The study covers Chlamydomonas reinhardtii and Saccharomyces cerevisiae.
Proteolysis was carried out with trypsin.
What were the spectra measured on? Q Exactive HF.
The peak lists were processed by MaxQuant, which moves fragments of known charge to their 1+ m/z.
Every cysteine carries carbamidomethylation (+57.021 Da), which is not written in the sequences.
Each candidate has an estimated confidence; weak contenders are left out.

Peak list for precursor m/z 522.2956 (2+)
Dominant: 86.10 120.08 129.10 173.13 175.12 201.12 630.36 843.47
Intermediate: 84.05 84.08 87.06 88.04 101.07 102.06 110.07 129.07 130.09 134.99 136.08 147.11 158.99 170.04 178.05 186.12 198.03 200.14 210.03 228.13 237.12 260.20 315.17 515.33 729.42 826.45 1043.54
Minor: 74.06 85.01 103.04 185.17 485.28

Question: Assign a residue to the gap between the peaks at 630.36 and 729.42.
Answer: That is a gap of 99.06, so it matches valine (V) (residue mass 99.07).

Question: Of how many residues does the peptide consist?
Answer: Residues: 9.

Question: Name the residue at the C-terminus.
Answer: Arginine, i.e. R.

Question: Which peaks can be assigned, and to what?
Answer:
84.05 → immonium Q-NH3
86.10 → immonium L/I
87.06 → immonium N
88.04 → immonium D
101.07 → immonium Q
173.13 → a2
175.12 → y1
200.14 → internal IN-CO
201.12 → b2
228.13 → internal IN
315.17 → b3
515.33 → y4
630.36 → y5
729.42 → y6
826.45 → y7-NH3
843.47 → y7

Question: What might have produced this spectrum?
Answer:
  SINVDQIVR (confidence 99%)

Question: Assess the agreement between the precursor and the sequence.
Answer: The expected m/z is 522.2958, making the error -0.4 ppm.

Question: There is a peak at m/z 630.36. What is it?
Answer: The signal at m/z 630.36 is annotated y5: the last 5 residues (DQIVR), charge 1+.

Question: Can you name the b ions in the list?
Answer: b2 and b3.

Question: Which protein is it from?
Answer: mRNA cap guanine-N(7) methyltransferase (ABD1, P32783, Saccharomyces cerevisiae), residues 115 to 123.